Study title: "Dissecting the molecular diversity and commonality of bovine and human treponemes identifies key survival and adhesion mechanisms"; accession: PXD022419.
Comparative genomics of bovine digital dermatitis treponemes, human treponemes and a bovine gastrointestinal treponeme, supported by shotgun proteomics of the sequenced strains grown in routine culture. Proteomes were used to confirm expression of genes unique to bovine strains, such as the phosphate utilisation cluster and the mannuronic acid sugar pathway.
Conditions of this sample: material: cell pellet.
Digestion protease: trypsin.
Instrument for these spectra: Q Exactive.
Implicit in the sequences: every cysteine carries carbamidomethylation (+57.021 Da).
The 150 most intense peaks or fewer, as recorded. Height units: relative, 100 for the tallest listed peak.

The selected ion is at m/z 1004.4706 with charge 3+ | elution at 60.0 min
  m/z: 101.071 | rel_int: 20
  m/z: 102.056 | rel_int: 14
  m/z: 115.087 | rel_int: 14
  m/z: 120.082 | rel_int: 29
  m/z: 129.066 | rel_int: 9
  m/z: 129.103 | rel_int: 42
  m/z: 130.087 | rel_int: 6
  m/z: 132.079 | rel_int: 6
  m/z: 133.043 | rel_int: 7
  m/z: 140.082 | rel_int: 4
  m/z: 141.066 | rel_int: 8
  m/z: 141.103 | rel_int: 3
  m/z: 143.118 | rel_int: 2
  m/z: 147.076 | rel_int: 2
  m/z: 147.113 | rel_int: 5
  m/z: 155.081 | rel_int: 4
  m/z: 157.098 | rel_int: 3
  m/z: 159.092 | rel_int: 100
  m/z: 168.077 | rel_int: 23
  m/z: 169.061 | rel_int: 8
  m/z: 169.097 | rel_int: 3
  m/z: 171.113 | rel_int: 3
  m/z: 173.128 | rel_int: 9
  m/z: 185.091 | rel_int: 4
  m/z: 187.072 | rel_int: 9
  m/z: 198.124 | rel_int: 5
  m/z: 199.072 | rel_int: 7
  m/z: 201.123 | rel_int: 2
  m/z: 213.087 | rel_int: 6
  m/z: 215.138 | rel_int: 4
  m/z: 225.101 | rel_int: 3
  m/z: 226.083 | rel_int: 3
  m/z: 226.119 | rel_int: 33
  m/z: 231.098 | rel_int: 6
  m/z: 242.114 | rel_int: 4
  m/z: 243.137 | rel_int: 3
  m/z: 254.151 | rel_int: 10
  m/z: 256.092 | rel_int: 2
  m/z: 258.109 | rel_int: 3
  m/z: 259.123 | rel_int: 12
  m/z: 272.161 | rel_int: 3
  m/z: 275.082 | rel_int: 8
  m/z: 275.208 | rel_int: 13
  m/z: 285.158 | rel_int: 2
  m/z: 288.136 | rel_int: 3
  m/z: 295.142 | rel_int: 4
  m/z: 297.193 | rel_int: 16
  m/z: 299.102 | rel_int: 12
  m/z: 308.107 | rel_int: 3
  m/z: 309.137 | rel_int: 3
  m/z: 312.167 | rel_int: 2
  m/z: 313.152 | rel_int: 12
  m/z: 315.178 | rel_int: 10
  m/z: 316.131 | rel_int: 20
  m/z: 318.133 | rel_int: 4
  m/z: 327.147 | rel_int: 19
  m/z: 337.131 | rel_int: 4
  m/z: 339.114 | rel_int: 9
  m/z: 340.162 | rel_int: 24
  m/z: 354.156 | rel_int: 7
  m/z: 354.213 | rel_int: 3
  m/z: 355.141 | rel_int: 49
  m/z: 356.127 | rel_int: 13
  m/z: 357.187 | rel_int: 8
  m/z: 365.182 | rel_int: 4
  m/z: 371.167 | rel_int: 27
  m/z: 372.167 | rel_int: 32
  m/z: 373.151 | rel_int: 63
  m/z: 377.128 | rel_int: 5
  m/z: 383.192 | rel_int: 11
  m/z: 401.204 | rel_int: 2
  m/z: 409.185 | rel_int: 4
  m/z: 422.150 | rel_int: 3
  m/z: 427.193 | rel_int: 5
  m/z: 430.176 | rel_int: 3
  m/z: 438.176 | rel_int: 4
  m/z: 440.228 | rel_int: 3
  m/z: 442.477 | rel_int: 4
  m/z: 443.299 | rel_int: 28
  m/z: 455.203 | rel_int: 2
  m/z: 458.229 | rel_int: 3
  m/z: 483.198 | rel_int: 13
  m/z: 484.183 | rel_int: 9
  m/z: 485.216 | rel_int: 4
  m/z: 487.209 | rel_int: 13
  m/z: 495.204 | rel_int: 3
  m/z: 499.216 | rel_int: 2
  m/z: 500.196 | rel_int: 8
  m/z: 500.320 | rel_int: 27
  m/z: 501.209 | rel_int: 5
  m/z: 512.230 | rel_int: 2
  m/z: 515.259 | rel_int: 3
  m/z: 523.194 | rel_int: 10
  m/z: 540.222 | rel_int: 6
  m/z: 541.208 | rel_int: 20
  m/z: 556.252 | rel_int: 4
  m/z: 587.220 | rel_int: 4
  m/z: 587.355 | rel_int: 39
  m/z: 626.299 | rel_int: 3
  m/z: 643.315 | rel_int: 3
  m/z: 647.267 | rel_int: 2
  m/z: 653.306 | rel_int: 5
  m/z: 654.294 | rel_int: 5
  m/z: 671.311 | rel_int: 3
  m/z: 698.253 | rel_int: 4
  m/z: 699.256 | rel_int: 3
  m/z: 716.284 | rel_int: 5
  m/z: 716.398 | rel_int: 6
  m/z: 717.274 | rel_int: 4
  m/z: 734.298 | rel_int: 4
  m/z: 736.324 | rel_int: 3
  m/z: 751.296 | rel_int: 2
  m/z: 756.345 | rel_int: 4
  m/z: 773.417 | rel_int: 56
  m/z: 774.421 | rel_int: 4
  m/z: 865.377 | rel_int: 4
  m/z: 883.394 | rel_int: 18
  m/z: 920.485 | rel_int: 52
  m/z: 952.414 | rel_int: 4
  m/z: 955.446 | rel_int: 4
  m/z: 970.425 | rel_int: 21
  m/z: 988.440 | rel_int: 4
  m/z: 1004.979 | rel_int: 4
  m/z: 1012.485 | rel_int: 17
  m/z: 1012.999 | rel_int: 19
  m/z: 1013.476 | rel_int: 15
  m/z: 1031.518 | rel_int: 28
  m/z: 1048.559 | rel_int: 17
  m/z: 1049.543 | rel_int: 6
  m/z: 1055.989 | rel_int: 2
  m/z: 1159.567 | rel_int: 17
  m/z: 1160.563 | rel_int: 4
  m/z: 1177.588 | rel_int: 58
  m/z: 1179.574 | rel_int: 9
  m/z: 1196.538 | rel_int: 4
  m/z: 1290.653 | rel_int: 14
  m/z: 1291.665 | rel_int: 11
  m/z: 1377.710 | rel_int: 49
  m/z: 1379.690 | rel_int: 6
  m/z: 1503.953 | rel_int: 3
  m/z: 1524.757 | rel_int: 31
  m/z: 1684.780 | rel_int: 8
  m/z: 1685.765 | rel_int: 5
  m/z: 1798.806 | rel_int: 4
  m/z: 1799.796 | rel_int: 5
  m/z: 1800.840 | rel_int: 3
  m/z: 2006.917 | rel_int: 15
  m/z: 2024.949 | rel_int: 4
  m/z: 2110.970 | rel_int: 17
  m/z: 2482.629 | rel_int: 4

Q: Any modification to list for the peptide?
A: No modifications to list.

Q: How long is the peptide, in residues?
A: 27 residues long.

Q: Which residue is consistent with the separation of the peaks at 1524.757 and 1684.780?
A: For a gap of 160.023, the match is cysteine (C) with carbamidomethylation, with residue mass 160.031.

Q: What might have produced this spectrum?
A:
1. QGWEGLTESPQNCFSIEQFGESGPAKK (confidence 0.99)

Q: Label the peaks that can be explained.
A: Imm-W = 159.09, int GWE = 373.15, y11 = 1177.59, y8 = 773.42, y9 = 920.49, y13 = 1377.71, b3-NH3 = 355.14, y1-H2O = 129.10, y6 = 587.36, int PQ = 226.12, b3 = 372.17, y14 = 1524.76, Imm-F = 120.08, y4 = 443.30, y10-NH3 = 1031.52, y5 = 500.32, int PQN = 340.16, b2-H2O = 168.08, b9-H2O = 970.43, a1 = 101.07, b5-NH3 = 541.21, int WE = 316.13, b8-H2O = 883.39, y18++ = 1012.49, y19 = 2110.97, y11-H2O = 1159.57, int PAK = 297.19, y18-NH3 = 2006.92, Imm-E = 102.06, y2 = 275.21, b4-H2O = 483.20, int SPQ = 313.15, int GLT-H2O = 254.15, int SI-CO = 173.13, int EG = 187.07, b4-NH3 = 484.18, y15 = 1684.78, b2-NH3 = 169.06, int NC = 275.08, int PQNC = 500.20, b3-H2O = 354.16, Imm-C(cam) = 133.04, int TE-H2O = 213.09, y7 = 716.40, b5-H2O = 540.22, y1-NH3 = 130.09, int TE = 231.10, b4 = 501.21, int PQ-CO = 198.12, b6-H2O = 653.31, b6-NH3 = 654.29, int SPQN = 427.19, y1 = 147.11, int PQNCFS = 734.30, y8 iso1 = 774.42, int LT = 215.14, b11-NH3 = 1196.54, int SP = 185.09, int SPQ-H2O = 295.14, int GP = 155.08, y11-H2O iso1 = 1160.56, y17-NH3++ = 955.45, int SGP = 242.11, b9 = 988.44, b6 = 671.31, int SP-CO = 157.10, int GLT = 272.16, int EQ = 258.11, int WE-CO = 288.14, int SIEQ = 458.23, int NCF = 422.15, int GWEG = 430.18, int PA = 169.10, int GL = 171.11, int CF = 308.11, int PA-CO = 141.10, int GPAK = 354.21, int SI = 201.12, int GL-CO = 143.12, y19++ = 1055.99, int EGLT = 401.20

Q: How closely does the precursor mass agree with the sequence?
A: The calculated m/z equals 1004.4662; accordingly, the error equals +4.4 ppm.

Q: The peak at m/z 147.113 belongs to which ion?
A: The peak at m/z 147.113 is y1: the last residue (K), charge 1+.

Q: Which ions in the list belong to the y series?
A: y1, y2, y4, y5, y6, y7, y8, y9, y11, y13, y14, y15, y18 and y19.